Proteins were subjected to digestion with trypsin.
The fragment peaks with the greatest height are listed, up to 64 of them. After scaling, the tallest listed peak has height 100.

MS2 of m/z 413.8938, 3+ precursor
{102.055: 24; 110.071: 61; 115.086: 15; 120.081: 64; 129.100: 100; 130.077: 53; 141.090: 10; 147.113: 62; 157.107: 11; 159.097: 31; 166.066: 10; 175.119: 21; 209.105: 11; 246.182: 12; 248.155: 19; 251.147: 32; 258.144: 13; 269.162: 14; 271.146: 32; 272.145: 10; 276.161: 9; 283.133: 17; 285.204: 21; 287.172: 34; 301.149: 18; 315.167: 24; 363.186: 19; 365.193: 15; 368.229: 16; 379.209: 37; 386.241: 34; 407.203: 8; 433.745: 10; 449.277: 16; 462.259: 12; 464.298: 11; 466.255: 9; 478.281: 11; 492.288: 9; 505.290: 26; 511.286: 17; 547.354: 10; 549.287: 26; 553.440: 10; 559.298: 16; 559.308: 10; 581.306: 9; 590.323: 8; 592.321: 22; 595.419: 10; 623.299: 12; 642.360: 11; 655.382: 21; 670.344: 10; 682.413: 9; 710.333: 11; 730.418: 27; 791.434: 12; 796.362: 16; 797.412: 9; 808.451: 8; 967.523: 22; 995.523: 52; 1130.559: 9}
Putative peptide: AHGVINVSVSEK (99%)
Precursor error: -1.9 ppm; Matched intensity: 21%; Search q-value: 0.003; Cleavage: one end was not made by the enzyme
Fragment ions:
{102.055: 24 <imm. E>; 110.071: 61 <imm. H>; 115.086: 15 <n/a>; 120.081: 64 <n/a>; 129.100: 100 <n/a>; 130.077: 53 <n/a>; 141.090: 10 <n/a>; 147.113: 62 <y1>; 157.107: 11 <n/a>; 159.097: 31 <n/a>; 166.066: 10 <n/a>; 175.119: 21 <n/a>; 209.105: 11 <b2>; 246.182: 12 <n/a>; 248.155: 19 <n/a>; 251.147: 32 <n/a>; 258.144: 13 <y2-H2O>; 269.162: 14 <n/a>; 271.146: 32 <n/a>; 272.145: 10 <n/a>; 276.161: 9 <n/a>; 283.133: 17 <n/a>; 285.204: 21 <n/a>; 287.172: 34 <n/a>; 301.149: 18 <n/a>; 315.167: 24 <n/a>; 363.186: 19 <y3>; 365.193: 15 <b4>; 368.229: 16 <n/a>; 379.209: 37 <n/a>; 386.241: 34 <n/a>; 407.203: 8 <n/a>; 433.745: 10 <n/a>; 449.277: 16 <n/a>; 462.259: 12 <y4>; 464.298: 11 <n/a>; 466.255: 9 <n/a>; 478.281: 11 <b5>; 492.288: 9 <n/a>; 505.290: 26 <n/a>; 511.286: 17 <n/a>; 547.354: 10 <n/a>; 549.287: 26 <y5>; 553.440: 10 <n/a>; 559.298: 16 <n/a>; 559.308: 10 <n/a>; 581.306: 9 <n/a>; 590.323: 8 <n/a>; 592.321: 22 <b6>; 595.419: 10 <n/a>; 623.299: 12 <n/a>; 642.360: 11 <n/a>; 655.382: 21 <n/a>; 670.344: 10 <n/a>; 682.413: 9 <n/a>; 710.333: 11 <n/a>; 730.418: 27 <n/a>; 791.434: 12 <n/a>; 796.362: 16 <n/a>; 797.412: 9 <n/a>; 808.451: 8 <n/a>; 967.523: 22 <n/a>; 995.523: 52 <n/a>; 1130.559: 9 <n/a>}